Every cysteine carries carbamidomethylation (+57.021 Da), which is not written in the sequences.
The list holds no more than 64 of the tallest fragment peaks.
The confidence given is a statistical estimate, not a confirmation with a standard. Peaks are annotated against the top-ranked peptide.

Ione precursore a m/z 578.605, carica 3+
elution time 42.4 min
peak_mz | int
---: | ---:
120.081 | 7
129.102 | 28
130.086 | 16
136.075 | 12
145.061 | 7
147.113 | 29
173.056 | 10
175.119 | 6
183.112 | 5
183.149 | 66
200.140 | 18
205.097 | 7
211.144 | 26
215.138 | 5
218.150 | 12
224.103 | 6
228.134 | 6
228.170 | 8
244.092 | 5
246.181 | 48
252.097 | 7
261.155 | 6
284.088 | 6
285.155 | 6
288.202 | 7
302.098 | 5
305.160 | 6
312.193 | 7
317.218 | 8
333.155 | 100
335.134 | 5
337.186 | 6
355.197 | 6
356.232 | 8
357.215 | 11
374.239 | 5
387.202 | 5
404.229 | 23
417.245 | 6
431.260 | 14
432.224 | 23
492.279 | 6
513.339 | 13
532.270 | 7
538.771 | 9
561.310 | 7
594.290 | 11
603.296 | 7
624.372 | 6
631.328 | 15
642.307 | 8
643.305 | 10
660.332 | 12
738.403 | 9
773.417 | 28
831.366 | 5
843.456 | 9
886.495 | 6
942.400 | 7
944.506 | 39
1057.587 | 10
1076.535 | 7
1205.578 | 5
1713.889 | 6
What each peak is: 147.113 is y1 +K | 246.181 is y2 +V | 738.403 is y6 | 1076.535 is y10 | 538.771 is y10 2+ | 1205.578 is y11 +E | 603.296 is y11 2+ | 173.056 is b2 +DG | 302.098 is b3 +E | 129.102 is y1-H2O | 130.086 is y1-NH3 | 228.170 is y2-H2O | 357.215 is y3-H2O | 594.290 is y11-H2O 2+ | 284.088 is b3-H2O | 145.061 is a2 | 136.075 is imm(Y)
Candidates: {"DGENIESGGHYTVEVK": "90%"}
Modifications: none
Monoisotopic mass: 1732.7904 Da
Matched intensity: 27%
Bond coverage: 7 of 15
Protein match: Bent, isoform F (bt, D1YSG0)
Location: 7780-7795
Taxon: Drosophila melanogaster
Neutral mass: 1732.793 Da
Probably co-isolated: DGPILQDGVNK, charge 2, m/z 578.30; its peaks: 261.155 is y2 | 417.245 is y4 | 532.270 is y5 | 660.332 is y6 | 773.417 is y7 | 886.495 is y8

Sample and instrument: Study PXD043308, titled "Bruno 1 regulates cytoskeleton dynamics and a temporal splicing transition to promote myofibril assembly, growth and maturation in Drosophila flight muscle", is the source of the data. Taxonomy: Drosophila melanogaster. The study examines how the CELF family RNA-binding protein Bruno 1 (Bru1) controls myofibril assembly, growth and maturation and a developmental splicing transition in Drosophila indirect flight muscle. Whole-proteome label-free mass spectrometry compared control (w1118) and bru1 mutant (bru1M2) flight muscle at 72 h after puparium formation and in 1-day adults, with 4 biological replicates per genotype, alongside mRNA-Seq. Dissected flight muscle (30 flies per sample) processed with iST kit (trypsin); peptides separated on 25 cm C18 nanoLC column, 100 min gradient; Q Exactive HF, data-dependent top-10 acquisition, label-free. Sample conditions: material: flight muscle. The peptides come from proteins digested with trypsin. Mass spectrometer: Q Exactive HF. Fragmentation method: HCD.